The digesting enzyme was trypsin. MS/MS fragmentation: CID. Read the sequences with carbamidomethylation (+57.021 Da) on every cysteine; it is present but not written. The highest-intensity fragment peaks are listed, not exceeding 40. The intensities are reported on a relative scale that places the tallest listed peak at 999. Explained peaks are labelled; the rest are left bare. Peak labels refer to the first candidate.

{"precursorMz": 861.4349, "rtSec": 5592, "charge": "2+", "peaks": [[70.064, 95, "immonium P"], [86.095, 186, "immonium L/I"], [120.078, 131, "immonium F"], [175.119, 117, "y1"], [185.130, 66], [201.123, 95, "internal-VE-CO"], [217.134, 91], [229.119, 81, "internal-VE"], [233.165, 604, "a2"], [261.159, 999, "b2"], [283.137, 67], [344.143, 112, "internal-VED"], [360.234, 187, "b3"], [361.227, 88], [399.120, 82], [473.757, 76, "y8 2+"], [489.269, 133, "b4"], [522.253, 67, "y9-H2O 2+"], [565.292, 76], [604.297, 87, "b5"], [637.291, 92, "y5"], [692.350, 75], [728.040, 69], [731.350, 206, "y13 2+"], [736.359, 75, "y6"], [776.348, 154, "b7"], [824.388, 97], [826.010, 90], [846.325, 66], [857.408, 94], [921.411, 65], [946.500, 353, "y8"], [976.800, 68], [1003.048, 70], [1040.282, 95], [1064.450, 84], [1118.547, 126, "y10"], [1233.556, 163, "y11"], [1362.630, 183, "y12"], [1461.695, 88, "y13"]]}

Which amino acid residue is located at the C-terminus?
Arginine, i.e. R.

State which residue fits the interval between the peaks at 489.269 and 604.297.
Here the gap is 115.028, a match for aspartate (D) with its residue mass of 115.027.

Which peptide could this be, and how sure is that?
FLVEDGDPLVDAFER
Match probability: 90%
Close rivals: -

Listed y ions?
y1, y5, y6, y8, y10, y11, y12 and y13.

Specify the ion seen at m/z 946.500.
What appears at m/z 946.500 is y8, namely the last 8 residues (PLVDAFER), charge 1+.

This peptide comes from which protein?
6-carboxy-5,6,7,8-tetrahydropterin synthase (ptpS, I3R5K5), residues 92 to 106.